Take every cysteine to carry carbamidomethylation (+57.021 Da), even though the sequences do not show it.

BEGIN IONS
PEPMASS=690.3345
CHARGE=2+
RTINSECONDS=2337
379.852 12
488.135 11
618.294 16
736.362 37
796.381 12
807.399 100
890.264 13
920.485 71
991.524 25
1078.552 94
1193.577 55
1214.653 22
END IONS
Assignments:
y5 736.362
y6 +A 807.399
y7 +L 920.485
y8 +A 991.524
y9 +S 1078.552
y10 +D 1193.577
y4-NH3 618.294
Ranked matches: {"WDSALATW(diox)LRE": "85%"}
Mods: dioxidation on W8
Calculated monoisotopic mass: 1378.6517 Da
Precursor error: +2.0 ppm
Explained intensity: 85%
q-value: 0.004
Order taken from the database: T7-E11

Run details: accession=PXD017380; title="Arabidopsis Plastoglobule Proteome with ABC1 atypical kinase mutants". Species sampled: Arabidopsis thaliana. Sample details: strain: Col-0; time: 2.5 weeks growth; medium: soil, 16 hour photoperiod. Proteins were subjected to digestion with trypsin. MS/MS acquired on Q Exactive.